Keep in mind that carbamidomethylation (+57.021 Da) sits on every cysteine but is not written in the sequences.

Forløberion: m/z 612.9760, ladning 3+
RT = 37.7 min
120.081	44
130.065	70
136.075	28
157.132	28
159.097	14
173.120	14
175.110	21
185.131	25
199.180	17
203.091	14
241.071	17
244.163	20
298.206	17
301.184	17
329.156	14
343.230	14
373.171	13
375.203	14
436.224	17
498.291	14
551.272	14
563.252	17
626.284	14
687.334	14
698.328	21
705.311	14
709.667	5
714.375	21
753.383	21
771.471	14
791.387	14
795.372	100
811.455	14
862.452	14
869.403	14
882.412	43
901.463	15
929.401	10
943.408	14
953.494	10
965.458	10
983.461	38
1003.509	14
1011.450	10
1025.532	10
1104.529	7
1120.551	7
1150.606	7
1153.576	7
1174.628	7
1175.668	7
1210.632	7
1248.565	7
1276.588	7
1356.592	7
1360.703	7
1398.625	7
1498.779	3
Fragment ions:
| m/z | ion |
|---|---|
| 436.224 | y3 |
| 698.328 | y5 |
| 795.372 | y6 |
| 882.412 | y7 |
| 983.461 | y8 |
| 185.131 | b2 |
| 498.291 | b5 |
| 965.458 | y8-H2O |
| 1025.532 | b10-NH3 |
| 157.132 | a2 |
| 120.081 | immonium F |
Shortlist:
* AIIAEENLTSPFDFNR (prob. 90%)
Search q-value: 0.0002
Organism: Cucumis melo
Measured neutral mass: 1835.906 Da
Residues whose order the peaks leave open: A1-I2, I3-E5, E6-L8, F12-D13, F14-R16

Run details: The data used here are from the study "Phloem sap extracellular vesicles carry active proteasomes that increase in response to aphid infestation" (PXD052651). Organism of origin: Cucumis melo var. momordica. The protease here was trypsin. The instrument used was TripleTOF 5600.